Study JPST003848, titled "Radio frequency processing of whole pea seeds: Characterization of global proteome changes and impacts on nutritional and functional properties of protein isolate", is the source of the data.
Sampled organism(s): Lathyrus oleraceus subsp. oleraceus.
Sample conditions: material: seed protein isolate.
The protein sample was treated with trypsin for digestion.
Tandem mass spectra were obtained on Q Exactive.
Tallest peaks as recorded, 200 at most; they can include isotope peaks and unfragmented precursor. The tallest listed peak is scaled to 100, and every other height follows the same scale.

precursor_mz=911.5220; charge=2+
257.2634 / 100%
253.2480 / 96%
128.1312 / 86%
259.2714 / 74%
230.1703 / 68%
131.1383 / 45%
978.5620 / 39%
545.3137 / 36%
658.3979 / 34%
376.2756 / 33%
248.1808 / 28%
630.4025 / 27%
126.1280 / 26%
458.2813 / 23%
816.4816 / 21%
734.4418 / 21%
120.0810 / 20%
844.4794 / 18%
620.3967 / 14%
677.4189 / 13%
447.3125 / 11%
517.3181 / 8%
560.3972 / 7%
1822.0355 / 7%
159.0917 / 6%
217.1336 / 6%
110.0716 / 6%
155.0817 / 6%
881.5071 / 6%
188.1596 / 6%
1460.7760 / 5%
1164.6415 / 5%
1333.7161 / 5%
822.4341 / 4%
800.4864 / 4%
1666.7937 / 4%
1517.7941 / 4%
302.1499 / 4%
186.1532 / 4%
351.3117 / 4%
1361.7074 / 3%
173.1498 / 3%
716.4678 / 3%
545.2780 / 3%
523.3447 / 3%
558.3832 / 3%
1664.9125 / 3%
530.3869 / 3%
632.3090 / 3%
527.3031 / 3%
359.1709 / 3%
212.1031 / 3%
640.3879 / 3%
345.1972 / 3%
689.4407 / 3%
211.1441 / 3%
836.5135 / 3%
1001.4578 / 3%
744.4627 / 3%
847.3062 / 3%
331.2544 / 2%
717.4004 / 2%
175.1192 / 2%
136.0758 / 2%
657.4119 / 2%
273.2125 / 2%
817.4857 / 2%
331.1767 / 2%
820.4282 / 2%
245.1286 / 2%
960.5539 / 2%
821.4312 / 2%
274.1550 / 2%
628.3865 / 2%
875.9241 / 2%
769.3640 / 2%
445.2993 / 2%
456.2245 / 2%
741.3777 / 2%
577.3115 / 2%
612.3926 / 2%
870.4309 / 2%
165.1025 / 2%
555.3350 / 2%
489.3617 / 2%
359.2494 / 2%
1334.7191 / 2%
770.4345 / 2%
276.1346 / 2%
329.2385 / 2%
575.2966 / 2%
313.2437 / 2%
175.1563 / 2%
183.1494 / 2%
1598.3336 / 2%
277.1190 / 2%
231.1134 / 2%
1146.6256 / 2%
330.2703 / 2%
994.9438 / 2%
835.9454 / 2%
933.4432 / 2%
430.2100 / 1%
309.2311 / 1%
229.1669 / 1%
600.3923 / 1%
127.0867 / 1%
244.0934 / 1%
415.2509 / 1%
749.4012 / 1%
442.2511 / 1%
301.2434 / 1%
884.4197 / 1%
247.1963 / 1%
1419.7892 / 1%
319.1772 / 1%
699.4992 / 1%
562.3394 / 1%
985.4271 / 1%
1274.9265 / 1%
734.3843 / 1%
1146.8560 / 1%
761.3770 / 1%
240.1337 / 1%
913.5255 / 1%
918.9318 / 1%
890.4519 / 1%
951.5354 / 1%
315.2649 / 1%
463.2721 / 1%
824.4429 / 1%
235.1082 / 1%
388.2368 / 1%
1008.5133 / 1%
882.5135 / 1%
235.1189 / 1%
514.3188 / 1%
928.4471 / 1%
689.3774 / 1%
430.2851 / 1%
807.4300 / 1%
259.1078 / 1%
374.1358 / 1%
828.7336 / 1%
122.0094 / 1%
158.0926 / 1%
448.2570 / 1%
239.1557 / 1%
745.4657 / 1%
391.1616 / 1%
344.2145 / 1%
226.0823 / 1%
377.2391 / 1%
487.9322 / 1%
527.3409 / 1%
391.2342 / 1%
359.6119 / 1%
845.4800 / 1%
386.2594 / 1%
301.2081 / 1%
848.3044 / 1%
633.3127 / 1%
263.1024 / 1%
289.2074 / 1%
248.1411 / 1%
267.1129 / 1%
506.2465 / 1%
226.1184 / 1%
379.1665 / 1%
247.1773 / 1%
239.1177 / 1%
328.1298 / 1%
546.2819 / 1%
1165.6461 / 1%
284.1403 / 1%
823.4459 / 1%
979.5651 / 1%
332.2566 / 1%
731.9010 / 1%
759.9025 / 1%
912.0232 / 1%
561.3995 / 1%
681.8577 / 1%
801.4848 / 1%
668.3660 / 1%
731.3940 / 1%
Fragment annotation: 376.2756 [y1]; 523.3447 [y2]; 620.3967 [y3]; 677.4189 [y4]; 734.4418 [y5]; 881.5071 [y6]; 978.5620 [y7]; 1164.6415 [y8]; 458.2813 [b1]; 545.3137 [b2]; 658.3979 [b3]; 844.4794 [b4]; 359.2494 [y1-NH3]; 527.3031 [b2-H2O]; 640.3879 [b3-H2O]; 430.2851 [a1]; 517.3181 [a2]; 630.4025 [a3]; 816.4816 [a4]; 1822.0355 [precursor]; 212.1031 [internal-GGP]; 302.1499 [internal-PFG]; 359.1709 [internal-PFGG]; 456.2245 [internal-PFGGP]; 120.0810 [Imm-F]; 159.0917 [Imm-W]; 230.1703 [whole tag]; 126.1280 [reporter]; 128.1312 [reporter]; 131.1383 [reporter]; 817.4857 [a4 iso1]; 845.4800 [b4 iso1]; 882.5135 [y6 iso1]; 979.5651 [y7 iso1]; 1165.6461 [y8 iso1]
Matches:
1. [TMT6plex]-K[Succinyl]SLWPFGGPFK[TMT6plex] (90%)
PTMs: a TMT 6/10/11-plex tag on the N-terminus, succinylation on K1 and a TMT 6/10/11-plex tag on K11
Monoisotopic mass: 1821.0231 Da
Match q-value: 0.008
Organism: Pisum sativum
Measured neutral mass: 1821.029 Da
Residues whose order the peaks leave open: none